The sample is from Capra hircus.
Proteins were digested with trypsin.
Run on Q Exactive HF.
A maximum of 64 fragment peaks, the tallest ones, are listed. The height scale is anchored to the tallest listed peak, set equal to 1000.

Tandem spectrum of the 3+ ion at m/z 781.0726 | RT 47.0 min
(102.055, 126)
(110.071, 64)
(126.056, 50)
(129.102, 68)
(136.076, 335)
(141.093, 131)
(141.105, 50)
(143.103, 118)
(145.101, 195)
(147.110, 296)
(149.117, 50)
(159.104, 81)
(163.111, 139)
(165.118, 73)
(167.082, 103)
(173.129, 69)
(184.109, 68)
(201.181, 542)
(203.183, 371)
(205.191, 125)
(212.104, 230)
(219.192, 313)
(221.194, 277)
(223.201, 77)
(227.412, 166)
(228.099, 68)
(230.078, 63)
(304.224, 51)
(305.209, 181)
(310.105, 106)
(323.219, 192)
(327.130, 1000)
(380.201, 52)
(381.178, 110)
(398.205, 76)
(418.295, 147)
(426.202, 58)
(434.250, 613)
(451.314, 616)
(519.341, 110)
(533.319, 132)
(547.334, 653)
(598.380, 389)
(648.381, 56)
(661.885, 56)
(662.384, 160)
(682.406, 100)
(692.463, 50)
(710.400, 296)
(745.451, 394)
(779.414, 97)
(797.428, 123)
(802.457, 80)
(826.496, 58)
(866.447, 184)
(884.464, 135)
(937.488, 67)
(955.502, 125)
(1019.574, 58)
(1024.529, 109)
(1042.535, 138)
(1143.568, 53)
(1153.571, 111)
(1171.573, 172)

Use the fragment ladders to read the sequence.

A neutral mass of 2340.196 Da follows from the precursor at m/z 781.0726 with charge 3+.

Here is the y series, read from the C-terminus and starting from water plus a proton (19.018):
y1 451.314: +432.296 = K(+304.21)
y2 598.380: +147.066 = F
y3 745.451: +147.071 = F
MH+ - last y ion: 1595.75 = an unassigned stretch

The b series is read from the N-terminus and starts from a proton (1.007):
b1 434.250: +433.243 = E with the terminal +304.21
b2 547.334: +113.084 = L/I
b3 710.400: +163.066 = Y
b4 797.428: +87.028 = S
b5 884.464: +87.036 = S
b6 955.502: +71.038 = A
b7 1042.535: +87.033 = S
b8 1171.573: +129.038 = E

The complement of y 745.451 lies 425.19 from b 1171.573: an unassigned stretch

These steps get as far as (itraq8)-ELYSSASE(425.19 Da)FFK(itraq8), leaving the gaps open. I and L are not distinguished.

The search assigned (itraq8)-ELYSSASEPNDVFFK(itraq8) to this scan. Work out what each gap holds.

PNDV weighs 425.191, for the gap of 425.19.
Whole peptide: calculated 2340.210 Da, measured 2340.196.

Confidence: confident, 99%
Annotated peaks:
451.31,y1
598.38,y2
745.45,y3
434.25,b1
547.33,b2
710.40,b3
797.43,b4
884.46,b5
955.50,b6
1042.54,b7
1171.57,b8
779.41,b4-H2O
866.45,b5-H2O
937.49,b6-H2O
1024.53,b7-H2O
1153.57,b8-H2O
519.34,a2
682.41,a3
184.11,internal PN-CO
212.10,internal PN
230.08,internal ND
327.13,internal PND
102.06,immonium E
136.08,immonium Y
305.21,intact tag